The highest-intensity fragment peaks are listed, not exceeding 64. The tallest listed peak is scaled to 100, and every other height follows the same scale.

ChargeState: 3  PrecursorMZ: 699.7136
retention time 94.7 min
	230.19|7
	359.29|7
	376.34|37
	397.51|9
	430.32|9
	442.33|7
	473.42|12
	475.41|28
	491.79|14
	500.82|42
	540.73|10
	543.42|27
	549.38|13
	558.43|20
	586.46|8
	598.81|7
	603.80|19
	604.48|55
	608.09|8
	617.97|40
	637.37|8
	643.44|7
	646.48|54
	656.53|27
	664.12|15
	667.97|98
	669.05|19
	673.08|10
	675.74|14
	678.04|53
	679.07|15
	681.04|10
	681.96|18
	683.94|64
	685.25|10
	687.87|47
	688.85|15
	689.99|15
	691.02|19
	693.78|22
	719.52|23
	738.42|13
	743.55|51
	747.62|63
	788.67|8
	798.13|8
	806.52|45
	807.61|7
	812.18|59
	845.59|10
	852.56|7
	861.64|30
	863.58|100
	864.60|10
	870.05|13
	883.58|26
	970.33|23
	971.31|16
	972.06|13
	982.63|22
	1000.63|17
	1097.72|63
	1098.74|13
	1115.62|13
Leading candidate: (+229.16)-EALLSS(-18.01)AVDHGSDEVK(+229.16)
Match confidence: likely, 80%
Neutral mass: 2096.119 Da
Explained peaks: 376.34 [y1], 430.32 [b2], 442.33 [b7++], 475.41 [y2], 491.79 [b8++], 500.82 [y7++], 543.42 [b3], 549.38 [b9++ or y8-H2O++], 558.43 [y8++], 586.46 [y3-H2O], 598.81 [y9-H2O++], 604.48 [y3], 608.09 [y9++], 617.97 [b10++], 637.37 [b11-H2O++], 643.44 [y10++], 646.48 [b11++], 656.53 [b4], 678.04 [y11++], 681.04 [b12-H2O++], 693.78 [prec-H2O+++], 719.52 [y4], 738.42 [b13-H2O++], 743.55 [b5], 747.62 [b13++], 806.52 [y5], 807.61 [y5 isotope], 812.18 [b14++], 845.59 [y6-H2O], 852.56 [b15-H2O++], 861.64 [b15++], 863.58 [y6], 864.60 [y6 isotope], 870.05 [y15++], 883.58 [b7], 982.63 [b8], 1000.63 [y7], 1097.72 [b9], 1098.74 [b9 isotope], 1115.62 [y8]

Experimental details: Sample source (organism): Homo sapiens. Digestion: trypsin. Fragmentation: CID; instrument: Orbitrap Fusion Lumos. Fragment masses are of low resolution, good to about 0.5 m/z.